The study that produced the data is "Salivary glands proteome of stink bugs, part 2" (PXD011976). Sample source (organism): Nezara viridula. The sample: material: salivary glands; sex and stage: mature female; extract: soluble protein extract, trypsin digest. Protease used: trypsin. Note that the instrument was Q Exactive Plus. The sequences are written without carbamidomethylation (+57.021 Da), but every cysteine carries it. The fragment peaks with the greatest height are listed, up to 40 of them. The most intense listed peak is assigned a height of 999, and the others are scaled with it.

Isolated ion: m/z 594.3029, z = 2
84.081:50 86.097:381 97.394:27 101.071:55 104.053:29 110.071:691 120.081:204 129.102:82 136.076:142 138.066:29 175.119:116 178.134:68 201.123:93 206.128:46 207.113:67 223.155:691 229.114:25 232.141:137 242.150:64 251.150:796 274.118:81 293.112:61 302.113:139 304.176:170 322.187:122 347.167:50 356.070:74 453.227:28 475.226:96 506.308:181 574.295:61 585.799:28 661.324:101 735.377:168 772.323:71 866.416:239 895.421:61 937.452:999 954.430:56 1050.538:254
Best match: HLAMGGDFLAR (99%)
Chemical formula: C52H82N16O14S; Theoretical neutral mass: 1186.5917 Da; Precursor error: -0.4 ppm; Backbone bonds with an ion: 6 of 10; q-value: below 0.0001; Measured neutral mass: 1186.591 Da; Order not shown by the fragments: G5-D7, F8-A10
Annotation:
  937.45 y9
  251.15 b2
  110.07 immonium H
  223.16 a2
  86.10 immonium L/I
  1050.54 y10
  866.42 y8
  120.08 immonium F
  506.31 y4
  304.18 b3-H2O
  735.38 y7
  322.19 b3
  175.12 y1
  661.32 y6-NH3
  104.05 immonium M
  453.23 b4